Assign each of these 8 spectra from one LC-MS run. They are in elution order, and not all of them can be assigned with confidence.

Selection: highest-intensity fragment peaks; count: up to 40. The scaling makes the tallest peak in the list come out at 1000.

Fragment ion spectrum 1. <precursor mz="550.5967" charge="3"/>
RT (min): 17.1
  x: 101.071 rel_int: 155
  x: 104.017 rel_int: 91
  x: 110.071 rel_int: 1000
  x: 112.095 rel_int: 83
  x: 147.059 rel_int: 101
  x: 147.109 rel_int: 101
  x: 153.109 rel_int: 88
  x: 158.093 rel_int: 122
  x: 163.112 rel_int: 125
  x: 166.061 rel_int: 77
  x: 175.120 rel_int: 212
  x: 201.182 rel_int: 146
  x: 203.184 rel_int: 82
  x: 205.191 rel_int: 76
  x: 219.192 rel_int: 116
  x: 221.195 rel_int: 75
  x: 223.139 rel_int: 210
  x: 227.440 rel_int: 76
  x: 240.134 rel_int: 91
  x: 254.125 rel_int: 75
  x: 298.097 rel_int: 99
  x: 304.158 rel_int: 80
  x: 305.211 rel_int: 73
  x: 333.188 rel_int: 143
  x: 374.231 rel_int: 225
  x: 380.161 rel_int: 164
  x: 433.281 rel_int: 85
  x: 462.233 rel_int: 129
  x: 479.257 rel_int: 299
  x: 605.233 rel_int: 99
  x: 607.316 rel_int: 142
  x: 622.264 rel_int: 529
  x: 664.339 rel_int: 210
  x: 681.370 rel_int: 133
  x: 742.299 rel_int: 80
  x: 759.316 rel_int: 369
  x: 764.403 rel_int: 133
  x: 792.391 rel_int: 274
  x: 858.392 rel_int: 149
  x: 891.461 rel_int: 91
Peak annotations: {"y1 +R": 175.120, "y3 +GT": 333.188, "y4 +E": 462.233, "y5 +C(cam)": 622.264, "y6 +H": 759.316, "y6(2+)": 380.161, "y7 +V": 858.392, "b1 +(itraq8)-C(pam)": 479.257, "b3 +AG": 607.316, "b4 +G": 664.339, "b5 +Q": 792.391, "b6 +V": 891.461, "y1-NH3": 158.093, "y5-NH3": 605.233, "y6-NH3": 742.299, "a5": 764.403, "internal HC(cam)": 298.097, "imm Q": 101.071, "imm H": 110.071, "cleaved tag": 305.211}
Call: (itraq8)-C(pam)AGGQVHC(cam)EGTR (fair)

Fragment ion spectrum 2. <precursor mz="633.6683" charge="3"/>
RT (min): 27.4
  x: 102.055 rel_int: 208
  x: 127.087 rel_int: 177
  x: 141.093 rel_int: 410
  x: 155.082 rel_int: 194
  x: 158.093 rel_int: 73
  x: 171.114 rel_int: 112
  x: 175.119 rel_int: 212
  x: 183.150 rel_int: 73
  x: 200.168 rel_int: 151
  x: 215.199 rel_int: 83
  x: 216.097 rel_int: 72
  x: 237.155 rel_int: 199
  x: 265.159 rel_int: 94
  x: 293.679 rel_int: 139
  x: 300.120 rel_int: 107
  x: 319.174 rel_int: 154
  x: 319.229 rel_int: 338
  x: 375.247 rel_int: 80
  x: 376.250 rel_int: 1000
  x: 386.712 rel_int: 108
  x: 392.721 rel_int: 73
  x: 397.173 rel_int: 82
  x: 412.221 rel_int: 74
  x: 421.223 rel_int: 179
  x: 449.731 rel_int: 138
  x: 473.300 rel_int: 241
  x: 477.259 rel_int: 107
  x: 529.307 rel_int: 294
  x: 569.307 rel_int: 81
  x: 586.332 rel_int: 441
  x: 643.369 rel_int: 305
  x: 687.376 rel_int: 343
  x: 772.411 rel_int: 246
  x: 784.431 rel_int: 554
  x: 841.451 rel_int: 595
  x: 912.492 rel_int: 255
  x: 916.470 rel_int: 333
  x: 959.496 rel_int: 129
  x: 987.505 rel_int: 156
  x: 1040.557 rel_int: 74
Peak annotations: {"y8": 687.376, "y9 +P": 784.431, "y9(2+)": 392.721, "y10 +Q": 912.492, "y11 +Q": 1040.557, "y12(2+) +P": 569.307, "y1-NH3": 158.093}
Call: (itraq8)-RQDGPQQPAGGRGGGR with an M+1 precursor (fair); or (itraq8)-R(cit)QDGPQQPAGGRGGGR (speculative); or (itraq8)-RQ(deam)DGPQQPAGGRGGGR (speculative)

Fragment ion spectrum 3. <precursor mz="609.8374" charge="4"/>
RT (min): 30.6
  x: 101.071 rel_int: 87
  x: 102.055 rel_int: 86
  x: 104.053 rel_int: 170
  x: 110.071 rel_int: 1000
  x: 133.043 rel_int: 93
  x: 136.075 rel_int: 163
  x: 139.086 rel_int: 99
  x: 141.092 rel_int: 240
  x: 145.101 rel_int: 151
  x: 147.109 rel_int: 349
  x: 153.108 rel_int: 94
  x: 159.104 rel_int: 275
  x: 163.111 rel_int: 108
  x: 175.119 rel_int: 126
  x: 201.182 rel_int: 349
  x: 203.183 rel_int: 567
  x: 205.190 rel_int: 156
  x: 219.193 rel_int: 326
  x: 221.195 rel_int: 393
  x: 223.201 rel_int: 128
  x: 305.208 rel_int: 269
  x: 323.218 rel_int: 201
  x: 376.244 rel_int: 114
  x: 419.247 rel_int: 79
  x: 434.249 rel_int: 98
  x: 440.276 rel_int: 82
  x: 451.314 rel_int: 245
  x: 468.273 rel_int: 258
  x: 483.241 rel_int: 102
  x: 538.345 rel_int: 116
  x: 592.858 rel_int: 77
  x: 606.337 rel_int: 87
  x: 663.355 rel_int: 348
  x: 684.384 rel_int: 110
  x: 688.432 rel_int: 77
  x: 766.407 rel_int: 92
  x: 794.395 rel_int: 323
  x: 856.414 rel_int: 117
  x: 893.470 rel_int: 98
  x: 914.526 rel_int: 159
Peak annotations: {"y1 +K(itraq8)": 451.314, "y2 +S": 538.345, "b1 +(itraq8)-A": 376.244, "b3 +TE": 606.337, "b4 +G": 663.355, "b5 +M": 794.395, "b6 +V": 893.470, "imm E": 102.055, "imm M": 104.053, "cleaved tag": 305.208}
Call: (itraq8)-ATEGMVVADK(itraq8)NC(pam)SK(itraq8) (fair)

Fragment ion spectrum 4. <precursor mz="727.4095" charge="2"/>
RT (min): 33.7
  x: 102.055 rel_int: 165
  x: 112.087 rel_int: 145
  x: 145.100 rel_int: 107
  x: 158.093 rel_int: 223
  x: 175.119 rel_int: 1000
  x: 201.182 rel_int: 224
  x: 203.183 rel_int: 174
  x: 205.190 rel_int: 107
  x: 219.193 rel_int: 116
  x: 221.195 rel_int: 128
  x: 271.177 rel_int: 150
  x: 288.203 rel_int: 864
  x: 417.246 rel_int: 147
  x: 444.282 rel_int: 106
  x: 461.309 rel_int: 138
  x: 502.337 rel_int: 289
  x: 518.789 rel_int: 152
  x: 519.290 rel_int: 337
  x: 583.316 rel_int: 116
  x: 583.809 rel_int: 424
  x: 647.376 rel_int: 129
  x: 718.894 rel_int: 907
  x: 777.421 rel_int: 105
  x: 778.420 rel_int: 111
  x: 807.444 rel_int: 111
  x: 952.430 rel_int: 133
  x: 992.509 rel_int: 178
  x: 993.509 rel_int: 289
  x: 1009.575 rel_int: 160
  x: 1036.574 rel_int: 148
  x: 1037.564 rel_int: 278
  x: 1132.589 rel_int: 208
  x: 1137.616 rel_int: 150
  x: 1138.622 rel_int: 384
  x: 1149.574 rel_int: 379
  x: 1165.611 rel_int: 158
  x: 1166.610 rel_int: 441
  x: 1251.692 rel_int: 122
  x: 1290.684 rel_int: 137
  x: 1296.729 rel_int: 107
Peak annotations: {"y1 +R": 175.119, "y2 +I": 288.203, "y3 +E": 417.246, "y8": 992.509, "b1 +(itraq8)-R": 461.309, "b3 +GE": 647.376, "b6 +FIE": 1036.574, "b6(2+)": 518.789, "b7 +E": 1165.611, "b7(2+)": 583.316, "y1-NH3": 158.093, "y2-NH3": 271.177, "b4-NH3": 777.421, "a7": 1137.616, "imm E": 102.055, "imm R-NH3": 112.087, "b6(2+) M+1": 519.290, "b4-NH3 M+1": 778.420, "y8 M+1": 993.509, "a7 M+1": 1138.622, "b7 M+1": 1166.610}
Call: (itraq8)-RGEFIEEIR with an M+1 precursor (firm)

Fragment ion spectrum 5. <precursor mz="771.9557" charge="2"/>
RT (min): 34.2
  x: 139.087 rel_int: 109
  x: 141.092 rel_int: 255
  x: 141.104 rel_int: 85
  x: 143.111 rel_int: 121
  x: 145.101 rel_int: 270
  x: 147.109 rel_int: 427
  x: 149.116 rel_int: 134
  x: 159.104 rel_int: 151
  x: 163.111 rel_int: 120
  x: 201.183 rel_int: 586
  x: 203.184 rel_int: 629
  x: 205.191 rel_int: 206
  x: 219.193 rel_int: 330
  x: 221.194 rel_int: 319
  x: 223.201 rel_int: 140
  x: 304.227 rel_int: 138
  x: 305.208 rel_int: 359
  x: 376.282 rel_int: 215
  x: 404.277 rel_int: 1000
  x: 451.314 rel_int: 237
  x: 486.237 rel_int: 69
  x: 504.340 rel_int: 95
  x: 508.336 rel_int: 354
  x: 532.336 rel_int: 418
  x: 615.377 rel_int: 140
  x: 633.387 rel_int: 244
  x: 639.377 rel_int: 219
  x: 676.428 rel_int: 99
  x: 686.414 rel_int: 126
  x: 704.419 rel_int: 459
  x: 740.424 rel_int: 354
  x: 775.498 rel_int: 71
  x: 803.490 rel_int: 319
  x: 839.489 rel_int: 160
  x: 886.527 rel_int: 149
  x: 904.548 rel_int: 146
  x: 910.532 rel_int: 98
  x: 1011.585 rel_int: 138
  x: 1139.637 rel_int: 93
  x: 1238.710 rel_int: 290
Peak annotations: {"y1 +K(itraq8)": 451.314, "y2 +M(cam)": 639.377, "y3 +T": 740.424, "y4 +V": 839.489, "y5 +A": 910.532, "y6 +T": 1011.585, "y7 +Q": 1139.637, "b1 +(itraq8)-V": 404.277, "b2 +Q": 532.336, "b3 +T": 633.387, "b4 +A": 704.419, "b5 +V": 803.490, "b6 +T": 904.548, "b3-H2O": 615.377, "b4-H2O": 686.414, "b6-H2O": 886.527, "a1": 376.282, "a2": 504.340, "a4": 676.428, "a5": 775.498}
Call: (itraq8)-VQTAVTM(cam)K(itraq8) (good)

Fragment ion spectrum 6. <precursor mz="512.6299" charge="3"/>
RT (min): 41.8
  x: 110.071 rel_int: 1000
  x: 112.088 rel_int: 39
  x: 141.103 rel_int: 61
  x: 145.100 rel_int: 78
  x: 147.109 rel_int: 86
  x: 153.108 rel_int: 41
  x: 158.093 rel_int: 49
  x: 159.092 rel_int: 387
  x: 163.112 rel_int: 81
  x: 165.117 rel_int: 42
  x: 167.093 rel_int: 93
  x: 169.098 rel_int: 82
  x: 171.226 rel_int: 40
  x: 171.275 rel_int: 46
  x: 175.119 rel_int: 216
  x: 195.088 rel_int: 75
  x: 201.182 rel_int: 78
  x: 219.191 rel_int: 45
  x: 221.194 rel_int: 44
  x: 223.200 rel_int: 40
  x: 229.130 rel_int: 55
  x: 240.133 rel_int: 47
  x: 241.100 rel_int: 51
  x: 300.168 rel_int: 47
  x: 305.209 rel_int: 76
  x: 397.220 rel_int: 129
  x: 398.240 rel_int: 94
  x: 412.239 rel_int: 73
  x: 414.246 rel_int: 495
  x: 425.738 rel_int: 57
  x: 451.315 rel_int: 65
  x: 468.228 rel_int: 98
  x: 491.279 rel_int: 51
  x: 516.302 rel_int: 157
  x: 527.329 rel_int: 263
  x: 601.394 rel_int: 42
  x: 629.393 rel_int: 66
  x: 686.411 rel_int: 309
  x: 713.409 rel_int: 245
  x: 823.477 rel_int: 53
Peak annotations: {"y1 +R": 175.119, "y4 +PAA": 414.246, "y5 +L": 527.329, "y6 +W": 713.409, "y7(2+) +H": 425.738, "b3 +(itraq8)-PGG": 516.302, "b4 +L": 629.393, "b5 +G": 686.411, "b6 +H": 823.477, "b6(2+)": 412.239, "y1-NH3": 158.093, "y2-NH3": 229.130, "y3-NH3": 300.168, "y4-NH3": 397.220, "a4": 601.394, "internal PA-CO": 141.103, "internal GH-CO": 167.093, "internal PA": 169.098, "internal GH": 195.088, "internal PAA": 240.133, "imm H": 110.071, "imm R-NH3": 112.088, "imm W": 159.092}
Call: (itraq8)-PGGLGHWLPAAR (firm)

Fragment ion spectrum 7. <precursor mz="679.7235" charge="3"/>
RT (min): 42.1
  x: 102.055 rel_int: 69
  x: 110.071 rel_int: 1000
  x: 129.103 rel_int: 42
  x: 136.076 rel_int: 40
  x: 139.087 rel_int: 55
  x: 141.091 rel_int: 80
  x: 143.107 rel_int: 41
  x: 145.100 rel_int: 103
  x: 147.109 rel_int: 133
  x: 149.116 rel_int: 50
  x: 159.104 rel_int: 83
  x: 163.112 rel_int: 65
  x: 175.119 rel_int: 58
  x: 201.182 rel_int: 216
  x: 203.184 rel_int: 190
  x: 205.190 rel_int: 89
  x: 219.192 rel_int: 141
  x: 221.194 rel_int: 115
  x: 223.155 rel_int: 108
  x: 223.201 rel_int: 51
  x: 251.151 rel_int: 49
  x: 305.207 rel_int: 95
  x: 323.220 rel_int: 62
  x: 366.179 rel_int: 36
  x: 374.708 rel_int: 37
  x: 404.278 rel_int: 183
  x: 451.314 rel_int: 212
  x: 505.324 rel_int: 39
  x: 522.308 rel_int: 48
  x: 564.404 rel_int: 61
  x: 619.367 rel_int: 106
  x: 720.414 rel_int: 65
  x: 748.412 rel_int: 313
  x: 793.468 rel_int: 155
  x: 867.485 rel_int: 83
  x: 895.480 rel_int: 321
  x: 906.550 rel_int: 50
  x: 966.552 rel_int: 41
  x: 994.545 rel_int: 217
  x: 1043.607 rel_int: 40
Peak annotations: {"y1 +K(itraq8)": 451.314, "y2 +L": 564.404, "y4 +NN(deam)": 793.468, "y5 +I": 906.550, "y6 +H": 1043.607, "y6(2+)": 522.308, "b1 +(itraq8)-V": 404.278, "b2 +T": 505.324, "b3 +N": 619.367, "b4 +E": 748.412, "b5 +F": 895.480, "b6 +V": 994.545, "a4": 720.414, "a5": 867.485, "a6": 966.552, "internal HI-CO": 223.155, "internal HI": 251.151, "imm E": 102.055, "imm H": 110.071}
Call: (itraq8)-VTNEFVHINN(deam)LK(itraq8) (tentative); or (itraq8)-VTNEFVHIN(deam)NLK(itraq8) (tentative)
Localization is not certain.

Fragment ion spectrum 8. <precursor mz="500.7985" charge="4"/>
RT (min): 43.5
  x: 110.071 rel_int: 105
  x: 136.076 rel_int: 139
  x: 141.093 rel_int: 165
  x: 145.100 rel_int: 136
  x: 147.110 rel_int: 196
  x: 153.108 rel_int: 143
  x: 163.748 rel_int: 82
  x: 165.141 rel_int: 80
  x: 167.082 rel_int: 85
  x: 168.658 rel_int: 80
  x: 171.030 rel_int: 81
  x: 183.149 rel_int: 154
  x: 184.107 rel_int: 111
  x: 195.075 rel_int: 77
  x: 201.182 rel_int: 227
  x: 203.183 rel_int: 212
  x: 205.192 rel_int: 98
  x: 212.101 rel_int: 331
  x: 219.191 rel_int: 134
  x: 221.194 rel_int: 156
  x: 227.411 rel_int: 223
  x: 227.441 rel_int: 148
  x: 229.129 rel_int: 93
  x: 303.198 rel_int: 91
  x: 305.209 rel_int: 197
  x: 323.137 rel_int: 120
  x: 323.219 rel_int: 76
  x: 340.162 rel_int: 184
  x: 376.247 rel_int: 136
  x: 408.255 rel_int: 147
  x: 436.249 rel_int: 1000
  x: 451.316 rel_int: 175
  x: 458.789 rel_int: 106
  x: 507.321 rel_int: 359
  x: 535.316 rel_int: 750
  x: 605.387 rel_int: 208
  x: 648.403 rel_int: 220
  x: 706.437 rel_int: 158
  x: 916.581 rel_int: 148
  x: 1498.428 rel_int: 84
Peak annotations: {"y1 +K(itraq8)": 451.316, "y3 +AT(-h2o)": 605.387, "y3(2+)": 303.198, "y4 +T": 706.437, "y6 +PL": 916.581, "y6(2+)": 458.789, "y7(2+) +P": 507.321, "b1 +(itraq8)-M": 436.249, "b2 +V": 535.316, "b3 +I": 648.403, "a1": 408.255, "internal PN-CO": 184.107, "internal PN": 212.101, "internal PNQ": 340.162, "cleaved tag": 305.209}
Call: (itraq8)-MVIPNQPPLTAT(-h2o)K(itraq8) (good)

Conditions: Organism(s): Capra hircus. For digestion, trypsin was used. Analysis was carried out on Q Exactive HF.